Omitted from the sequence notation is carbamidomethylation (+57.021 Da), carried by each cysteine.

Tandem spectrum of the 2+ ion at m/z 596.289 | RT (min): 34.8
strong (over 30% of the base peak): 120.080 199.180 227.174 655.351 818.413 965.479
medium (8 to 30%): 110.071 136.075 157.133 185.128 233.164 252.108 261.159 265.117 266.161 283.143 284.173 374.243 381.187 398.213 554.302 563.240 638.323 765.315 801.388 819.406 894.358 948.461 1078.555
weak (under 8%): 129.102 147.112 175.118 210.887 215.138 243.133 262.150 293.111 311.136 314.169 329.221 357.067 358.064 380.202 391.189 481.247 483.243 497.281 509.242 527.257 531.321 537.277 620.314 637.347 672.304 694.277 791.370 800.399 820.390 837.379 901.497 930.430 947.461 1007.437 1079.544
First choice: IALEAMGDESR - 90%
Modified residues: none
Theoretical neutral mass: 1190.5601 Da
Share of listed intensity explained: 12%
Bonds covered: 8 of 10
Fragment matches:
mz,ion
157.13,a2
175.12,y1
185.13,b2
262.15,y2
391.19,y3
563.24,y5
694.28,y6
765.32,y7
801.39,b8
894.36,y8
930.43,b9
1007.44,y9
Probable second peptide in the scan: ILFYTGVNHK, 2+, precursor 596.33. Ions: y1 147.11, b2 227.17, y2 284.17, b3 374.24, y3 398.21, y4 497.28, y5 554.30, y6 655.35, y7 818.41, y8 965.48

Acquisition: Proteins were cut into peptides with trypsin. Mass spectrometer used: Q Exactive HF-X.